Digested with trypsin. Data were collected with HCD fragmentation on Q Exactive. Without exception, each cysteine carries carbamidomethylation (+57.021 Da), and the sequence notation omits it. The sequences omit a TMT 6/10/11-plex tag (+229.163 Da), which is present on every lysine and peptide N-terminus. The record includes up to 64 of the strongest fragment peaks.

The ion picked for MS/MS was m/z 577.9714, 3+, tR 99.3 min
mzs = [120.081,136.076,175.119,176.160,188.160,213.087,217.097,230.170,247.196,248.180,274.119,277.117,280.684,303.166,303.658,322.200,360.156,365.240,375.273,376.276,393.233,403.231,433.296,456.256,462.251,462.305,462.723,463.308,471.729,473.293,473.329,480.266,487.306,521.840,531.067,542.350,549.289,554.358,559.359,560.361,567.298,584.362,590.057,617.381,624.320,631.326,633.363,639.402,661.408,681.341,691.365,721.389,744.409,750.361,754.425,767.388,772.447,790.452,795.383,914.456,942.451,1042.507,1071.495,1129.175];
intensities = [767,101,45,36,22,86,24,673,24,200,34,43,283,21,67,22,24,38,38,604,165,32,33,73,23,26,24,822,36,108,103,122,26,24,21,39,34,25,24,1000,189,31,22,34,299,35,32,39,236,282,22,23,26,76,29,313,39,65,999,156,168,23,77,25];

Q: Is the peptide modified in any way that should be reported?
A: No, none to report.

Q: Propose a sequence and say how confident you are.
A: {"YSSGGNFETPSK": "99%"}

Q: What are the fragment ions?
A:
y3+ 560.361
b6+ 795.383
y2+ 463.308
immonium F 120.081
intact tag 230.170
y1+ 376.276
a6+ 767.388
b4+ 624.320
y3++ 280.684
b5+ 681.341
y4+ 661.408
b3+ 567.298
b7+ 942.451
b1+ 393.233
a7+ 914.456
b2+ 480.266
immonium Y 136.076
b8+ 1071.495
y5+ 790.452
internal-FE 277.117
y5-H2O+ 772.447
y3-H2O+ 542.350
a1+ 365.240
b3-H2O+ 549.289
b2-H2O+ 462.251
y4-H2O++ 322.200

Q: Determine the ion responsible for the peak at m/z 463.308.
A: The peak at m/z 463.308 is assigned to y2+, which represents the last 2 residues (SK), charge 1+.

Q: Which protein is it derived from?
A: Occludin (OCLN, Q16625), residues 368 to 379.

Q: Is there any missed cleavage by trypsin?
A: None were missed.

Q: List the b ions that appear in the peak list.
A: b1, b2, b3, b4, b5, b6, b7 and b8.